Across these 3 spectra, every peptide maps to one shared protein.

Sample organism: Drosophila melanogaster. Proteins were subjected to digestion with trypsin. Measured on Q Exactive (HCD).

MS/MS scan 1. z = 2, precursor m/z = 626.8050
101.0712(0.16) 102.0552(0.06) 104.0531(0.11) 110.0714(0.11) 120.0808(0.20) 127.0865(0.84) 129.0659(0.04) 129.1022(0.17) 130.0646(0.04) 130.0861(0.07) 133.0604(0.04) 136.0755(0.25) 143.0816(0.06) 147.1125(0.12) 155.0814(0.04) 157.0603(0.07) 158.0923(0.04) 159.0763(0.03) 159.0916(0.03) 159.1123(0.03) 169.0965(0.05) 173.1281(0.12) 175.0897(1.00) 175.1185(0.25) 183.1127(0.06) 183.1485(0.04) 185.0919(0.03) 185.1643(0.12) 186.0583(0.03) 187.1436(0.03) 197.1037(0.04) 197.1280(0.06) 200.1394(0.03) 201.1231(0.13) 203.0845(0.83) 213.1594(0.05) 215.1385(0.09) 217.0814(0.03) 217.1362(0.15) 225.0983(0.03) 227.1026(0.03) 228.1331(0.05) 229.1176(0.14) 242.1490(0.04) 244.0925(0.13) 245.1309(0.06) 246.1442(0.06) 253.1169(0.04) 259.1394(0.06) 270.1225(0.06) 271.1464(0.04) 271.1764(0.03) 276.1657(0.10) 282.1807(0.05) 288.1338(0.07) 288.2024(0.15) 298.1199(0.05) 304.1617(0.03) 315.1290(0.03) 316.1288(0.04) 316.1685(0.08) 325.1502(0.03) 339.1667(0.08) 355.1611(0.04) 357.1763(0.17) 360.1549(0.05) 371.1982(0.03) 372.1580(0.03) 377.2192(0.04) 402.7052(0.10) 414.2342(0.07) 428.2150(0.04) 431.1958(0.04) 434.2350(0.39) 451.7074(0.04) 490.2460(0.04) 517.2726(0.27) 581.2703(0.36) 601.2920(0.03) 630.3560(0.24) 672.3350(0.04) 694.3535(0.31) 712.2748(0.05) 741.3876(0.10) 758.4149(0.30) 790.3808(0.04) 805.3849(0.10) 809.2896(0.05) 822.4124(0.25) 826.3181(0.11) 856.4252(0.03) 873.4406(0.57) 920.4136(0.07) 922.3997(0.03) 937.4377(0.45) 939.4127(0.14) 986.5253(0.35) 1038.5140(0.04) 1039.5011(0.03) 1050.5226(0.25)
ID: AMLDQLM[+15.9949]GTTR (very strong, 99%)
Marked peaks: Imm-Q = 101.07 | Imm-M = 104.05 | y1-NH3 = 158.09 | a2 = 175.09 | y1 = 175.12 | b2 = 203.08 | y2-NH3 = 259.14 | y2 = 276.17 | b3 = 316.17 | y6-NH3^2 = 339.17 | int LDQ = 357.18 | y7-H2O^2 = 402.71 | b4 = 431.20 | y4 = 434.24 | y5-CH4SO = 517.27 | y5 = 581.27 | y6-CH4SO = 630.36 | b6 = 672.34 | y6 = 694.35 | y7-CH4SO = 758.41 | y7-NH3 = 805.38 | y7 = 822.41 | y8-CH4SO = 873.44 | y8-NH3 = 920.41 | y8 = 937.44 | y9-CH4SO = 986.53 | y9 = 1050.52

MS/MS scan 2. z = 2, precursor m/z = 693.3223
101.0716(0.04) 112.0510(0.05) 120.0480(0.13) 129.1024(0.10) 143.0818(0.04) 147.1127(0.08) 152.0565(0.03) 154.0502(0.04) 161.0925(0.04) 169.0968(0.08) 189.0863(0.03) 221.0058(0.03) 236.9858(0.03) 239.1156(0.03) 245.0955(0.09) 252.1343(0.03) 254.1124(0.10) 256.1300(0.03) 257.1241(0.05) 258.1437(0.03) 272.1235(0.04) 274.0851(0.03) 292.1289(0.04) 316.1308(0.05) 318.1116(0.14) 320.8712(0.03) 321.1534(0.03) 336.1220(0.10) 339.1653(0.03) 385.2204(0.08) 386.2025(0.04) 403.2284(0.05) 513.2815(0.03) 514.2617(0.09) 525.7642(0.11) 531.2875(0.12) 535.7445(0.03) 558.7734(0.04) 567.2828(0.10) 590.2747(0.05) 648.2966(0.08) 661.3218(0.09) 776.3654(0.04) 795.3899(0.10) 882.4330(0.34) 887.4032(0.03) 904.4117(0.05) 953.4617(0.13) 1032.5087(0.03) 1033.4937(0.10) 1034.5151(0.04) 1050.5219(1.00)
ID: TSM[+15.9949]PASTYQQQK (very strong, 99%)
Marked peaks: Imm-Q = 101.07 | y1-H2O = 129.10 | y1 = 147.11 | a2 = 161.09 | int PA = 169.10 | b2 = 189.09 | int M[+15.9949]P = 245.10 | int PAS = 256.13 | int QQ = 257.12 | y2-NH3 = 258.14 | b3-CH4SO = 272.12 | int YQ = 292.13 | int M[+15.9949]PA = 316.13 | b3-H2O = 318.11 | b3 = 336.12 | y3-H2O = 385.22 | y3-NH3 = 386.20 | y3 = 403.23 | y4-NH3 = 514.26 | y9^2 = 525.76 | y4 = 531.29 | y10-H2O^2 = 590.27 | int PASTYQ = 648.30 | prec-CH4SO^2 = 661.32 | y6 = 795.39 | y7 = 882.43 | y8 = 953.46 | y9-H2O = 1032.51 | y9-NH3 = 1033.49 | y9 = 1050.52

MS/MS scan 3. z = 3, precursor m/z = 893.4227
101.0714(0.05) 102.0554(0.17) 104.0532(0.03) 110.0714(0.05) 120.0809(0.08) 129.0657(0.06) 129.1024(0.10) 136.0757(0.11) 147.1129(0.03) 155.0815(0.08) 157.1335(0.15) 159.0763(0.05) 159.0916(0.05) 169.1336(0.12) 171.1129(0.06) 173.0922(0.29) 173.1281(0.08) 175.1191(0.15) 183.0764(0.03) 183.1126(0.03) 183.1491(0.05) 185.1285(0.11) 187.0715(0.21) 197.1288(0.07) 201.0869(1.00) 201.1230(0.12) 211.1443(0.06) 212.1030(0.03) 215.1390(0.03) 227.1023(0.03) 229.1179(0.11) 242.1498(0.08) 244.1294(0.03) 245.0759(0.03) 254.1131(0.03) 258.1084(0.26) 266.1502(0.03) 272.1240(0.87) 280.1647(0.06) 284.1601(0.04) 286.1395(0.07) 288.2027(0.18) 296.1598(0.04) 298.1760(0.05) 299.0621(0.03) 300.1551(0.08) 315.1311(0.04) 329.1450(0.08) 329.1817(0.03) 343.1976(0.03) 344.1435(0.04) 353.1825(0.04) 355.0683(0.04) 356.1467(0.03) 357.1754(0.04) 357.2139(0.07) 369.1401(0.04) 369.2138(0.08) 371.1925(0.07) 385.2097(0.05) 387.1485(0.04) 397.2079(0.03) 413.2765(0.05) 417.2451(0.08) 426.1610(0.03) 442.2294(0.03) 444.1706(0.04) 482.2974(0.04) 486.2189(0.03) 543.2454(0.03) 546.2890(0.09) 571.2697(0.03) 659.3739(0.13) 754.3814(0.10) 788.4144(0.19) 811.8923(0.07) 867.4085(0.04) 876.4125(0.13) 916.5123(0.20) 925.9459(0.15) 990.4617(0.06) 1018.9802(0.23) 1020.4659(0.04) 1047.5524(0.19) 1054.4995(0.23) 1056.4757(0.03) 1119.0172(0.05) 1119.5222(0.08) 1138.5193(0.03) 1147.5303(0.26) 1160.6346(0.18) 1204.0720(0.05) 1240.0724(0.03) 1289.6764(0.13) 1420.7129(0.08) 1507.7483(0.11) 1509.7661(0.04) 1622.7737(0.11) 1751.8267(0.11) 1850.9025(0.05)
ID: AEALGEAGEVEDSMELMKEIEELR (very strong, 99%)
Marked peaks: int AG-CO = 101.07 | Imm-E = 102.06 | Imm-M = 104.05 | int AG = 129.07 | int AL-CO = 157.13 | int GE-CO = 159.08 | int LG = 171.11 | a2 = 173.09 | y1 = 175.12 | b2-H2O = 183.08 | int AL = 185.13 | int GE = 187.07 | b2 = 201.09 | int EV-CO = 201.12 | int EV = 229.12 | int ALG = 242.15 | a3 = 244.13 | int ED = 245.08 | b3-H2O = 254.11 | int GEA = 258.11 | b3 = 272.12 | int GEV = 286.14 | y2 = 288.20 | int LGE = 300.16 | int GEAG = 315.13 | int VED = 344.14 | int AGEV = 357.18 | a4 = 357.21 | int EALG = 371.19 | b4 = 385.21 | int EAGE = 387.15 | y3 = 417.25 | b5 = 442.23 | y4 = 546.29 | b6 = 571.27 | y5 = 659.37 | y12^2 = 754.38 | y6 = 788.41 | y13^2 = 811.89 | y14-H2O^2 = 867.41 | y14^2 = 876.41 | y7 = 916.51 | y15^2 = 925.95 | y16^2 = 990.46 | y17^2 = 1018.98 | y8 = 1047.55 | y18^2 = 1054.50 | b11 = 1056.48 | y19^2 = 1119.02 | y19^2 iso1 = 1119.52 | y20-H2O^2 = 1138.52 | y20^2 = 1147.53 | y9 = 1160.63 | y21^2 = 1204.07 | y10 = 1289.68 | y11 = 1420.71 | y12 = 1507.75 | y13 = 1622.77 | y14 = 1751.83 | y15 = 1850.90

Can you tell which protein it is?
Putative RNA-binding protein Alsin2 (Alsin2, Q9VVI1).

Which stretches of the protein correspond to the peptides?
AMLDQLMGTTR (16-26), AEALGEAGEVEDSMELMKEIEELR (145-168), TSMPASTYQQQK (180-191).

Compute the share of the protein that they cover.
Together they cover 47 out of 420 residues (11%).